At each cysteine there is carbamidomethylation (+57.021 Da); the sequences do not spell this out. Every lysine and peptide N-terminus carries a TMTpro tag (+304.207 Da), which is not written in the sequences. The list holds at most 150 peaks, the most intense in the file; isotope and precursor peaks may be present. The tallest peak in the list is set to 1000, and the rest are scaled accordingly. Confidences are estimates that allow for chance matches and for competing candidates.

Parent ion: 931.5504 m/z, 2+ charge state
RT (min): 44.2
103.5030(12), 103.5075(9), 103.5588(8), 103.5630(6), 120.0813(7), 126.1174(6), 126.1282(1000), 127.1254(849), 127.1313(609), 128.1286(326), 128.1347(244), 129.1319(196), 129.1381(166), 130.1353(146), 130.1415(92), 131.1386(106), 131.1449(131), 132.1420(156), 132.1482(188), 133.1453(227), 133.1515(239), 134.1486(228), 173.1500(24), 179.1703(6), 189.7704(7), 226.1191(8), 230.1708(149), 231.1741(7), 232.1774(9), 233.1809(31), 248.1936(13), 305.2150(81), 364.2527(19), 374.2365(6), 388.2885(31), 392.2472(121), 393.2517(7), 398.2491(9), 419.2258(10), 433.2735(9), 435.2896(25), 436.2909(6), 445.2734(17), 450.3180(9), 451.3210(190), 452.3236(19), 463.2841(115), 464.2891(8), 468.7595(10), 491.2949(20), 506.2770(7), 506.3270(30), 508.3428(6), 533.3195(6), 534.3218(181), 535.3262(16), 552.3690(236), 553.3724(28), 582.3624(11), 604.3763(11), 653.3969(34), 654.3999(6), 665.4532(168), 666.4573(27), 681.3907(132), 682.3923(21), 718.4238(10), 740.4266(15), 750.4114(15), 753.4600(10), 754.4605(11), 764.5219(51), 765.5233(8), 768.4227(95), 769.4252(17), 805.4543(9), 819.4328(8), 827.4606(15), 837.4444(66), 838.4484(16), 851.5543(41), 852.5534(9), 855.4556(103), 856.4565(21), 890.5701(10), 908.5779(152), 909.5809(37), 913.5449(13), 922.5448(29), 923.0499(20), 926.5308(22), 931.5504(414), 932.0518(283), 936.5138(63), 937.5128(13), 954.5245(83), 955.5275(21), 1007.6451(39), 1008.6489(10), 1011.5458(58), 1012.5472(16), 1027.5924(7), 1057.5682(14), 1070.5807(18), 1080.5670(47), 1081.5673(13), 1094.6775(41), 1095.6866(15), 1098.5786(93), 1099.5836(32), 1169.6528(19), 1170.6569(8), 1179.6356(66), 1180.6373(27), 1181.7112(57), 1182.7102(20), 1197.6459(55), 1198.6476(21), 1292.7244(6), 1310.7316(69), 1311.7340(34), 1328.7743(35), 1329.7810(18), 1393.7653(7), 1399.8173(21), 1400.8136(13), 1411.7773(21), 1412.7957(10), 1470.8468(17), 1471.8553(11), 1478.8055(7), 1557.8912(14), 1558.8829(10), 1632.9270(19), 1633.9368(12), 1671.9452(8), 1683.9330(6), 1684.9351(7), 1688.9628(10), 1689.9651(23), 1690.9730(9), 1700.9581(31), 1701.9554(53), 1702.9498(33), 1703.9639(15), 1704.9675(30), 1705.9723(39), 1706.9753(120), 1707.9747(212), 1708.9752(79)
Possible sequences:
1) SAAFSSVGSVITK 0.99
Calculated mass: 1861.0806 Da
Intensity explained: 88%
Bond coverage: 12 of 12
Source protein: Tumor protein D52 (TPD52, P55327)
Species: Homo sapiens
Precursor neutral mass: 1861.086 Da
Peptide ends: one end was not made by the enzyme
Marked peaks: 126.1282 = tag reporter; 127.1254 = tag reporter; 127.1313 = tag reporter; 931.5504 = precursor++; 128.1286 = tag reporter; 932.0518 = precursor++ iso1; 128.1347 = tag reporter; 133.1515 = tag reporter; 552.3690 = y2; 134.1486 = tag reporter; 133.1453 = tag reporter; 129.1319 = tag reporter; 451.3210 = y1; 132.1482 = tag reporter; 534.3218 = b3; 665.4532 = y3; 129.1381 = tag reporter; 132.1420 = tag reporter; 908.5779 = y6; 130.1353 = tag reporter; 681.3907 = b4; 131.1449 = tag reporter; 392.2472 = b1; 463.2841 = b2; 131.1386 = tag reporter; 855.4556 = b6; 768.4227 = b5; 1098.5786 = b9; 130.1415 = tag reporter; 954.5245 = b7; 305.2150 = tag ion; 1310.7316 = b11; 837.4444 = b6-H2O; 1179.6356 = b10-H2O; 936.5138 = b7-H2O; 1011.5458 = b8; 1181.7112 = y9; 1197.6459 = b10; 764.5219 = y4; 1080.5670 = b9-H2O; 851.5543 = y5; 1094.6775 = y8; 1007.6451 = y7; 909.5809 = y6 iso1; 1328.7743 = y10; 1311.7340 = b11 iso1; 653.3969 = a4; 1099.5836 = b9 iso1; 506.3270 = a3; 922.5448 = precursor-H2O++; 553.3724 = y2 iso1; 666.4573 = y3 iso1; 1180.6373 = b10-H2O iso1; 435.2896 = a2; 926.5308 = a7; 682.3923 = b4 iso1; 1411.7773 = b12; 856.4565 = b6 iso1; 1198.6476 = b10 iso1; 955.5275 = b7 iso1; 1399.8173 = y11; 923.0499 = precursor-H2O++ iso1; 1182.7102 = y9 iso1; 452.3236 = y1 iso1; 364.2527 = a1; 1169.6528 = a10; 1070.5807 = a9; 1329.7810 = y10 iso1; 769.4252 = b5 iso1; 1470.8468 = y12; 445.2734 = b2-H2O; 838.4484 = b6-H2O iso1; 535.3262 = b3 iso1; 1012.5472 = b8 iso1; 827.4606 = a6; 1095.6866 = y8 iso1; 750.4114 = b5-H2O; 740.4266 = a5; 937.5128 = b7-H2O iso1; 1081.5673 = b9-H2O iso1; 1400.8136 = y11 iso1; 1471.8553 = y12 iso1; 890.5701 = y6-H2O; 1008.6489 = y7 iso1; 852.5534 = y5 iso1; 464.2891 = b2 iso1; 765.5233 = y4 iso1; 1170.6569 = a10 iso1; 1393.7653 = b12-H2O; 120.0813 = imm. F; 393.2517 = b1 iso1; 126.1174 = tag reporter; 654.3999 = a4 iso1; 1292.7244 = b11-H2O; 436.2909 = a2 iso1

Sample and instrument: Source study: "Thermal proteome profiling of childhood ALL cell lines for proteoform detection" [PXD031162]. The sample under study is from Homo sapiens. Recorded for this sample: material: cells; health: childhood B cell precursor acute lymphoblastic leukemia; extract: soluble protein after heat treatment; fraction: 56. Cleaved with trypsin. Spectra from Q Exactive HF, fragmentation method HCD.